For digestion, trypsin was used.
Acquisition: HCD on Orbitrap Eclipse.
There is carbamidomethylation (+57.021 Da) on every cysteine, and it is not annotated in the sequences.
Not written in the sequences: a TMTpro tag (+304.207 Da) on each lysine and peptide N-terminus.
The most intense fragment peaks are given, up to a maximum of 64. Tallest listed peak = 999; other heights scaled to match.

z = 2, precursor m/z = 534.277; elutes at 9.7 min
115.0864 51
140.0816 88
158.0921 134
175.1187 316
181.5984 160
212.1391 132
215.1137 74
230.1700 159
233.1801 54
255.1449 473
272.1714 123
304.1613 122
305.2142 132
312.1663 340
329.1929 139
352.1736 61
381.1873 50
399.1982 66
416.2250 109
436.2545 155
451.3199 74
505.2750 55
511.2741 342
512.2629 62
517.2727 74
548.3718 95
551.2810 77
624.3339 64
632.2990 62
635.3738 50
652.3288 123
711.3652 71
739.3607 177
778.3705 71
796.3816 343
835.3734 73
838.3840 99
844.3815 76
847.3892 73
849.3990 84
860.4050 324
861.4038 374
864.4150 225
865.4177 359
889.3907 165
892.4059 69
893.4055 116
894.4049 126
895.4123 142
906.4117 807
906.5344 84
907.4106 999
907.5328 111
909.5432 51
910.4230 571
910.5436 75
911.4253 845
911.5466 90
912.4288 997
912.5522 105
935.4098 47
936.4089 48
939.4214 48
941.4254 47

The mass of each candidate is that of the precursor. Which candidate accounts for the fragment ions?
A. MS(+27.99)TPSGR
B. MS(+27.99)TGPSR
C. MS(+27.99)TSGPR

C, which is MS(+27.99)TSGPR. Matches among the b and y ions: 8 for A, 8 for B and 11 for C.

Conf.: strong
Alternatives: MST(+27.99)SGPR, very weak
Assigned peaks under the best match:
y2-NH3: 255.1449
b5: 796.3816
y3-NH3: 312.1663
y1: 175.1187
b4: 739.3607
b1: 436.2545
y3: 329.1929
y1-NH3: 158.0921
tag ion: 305.2142
y2: 272.1714
b3: 652.3288
y4: 416.2250
b2: 551.2810
y5: 517.2727
b5-H2O: 778.3705
a4: 711.3652
y4-NH3: 399.1982
a3: 624.3339
y6: 632.2990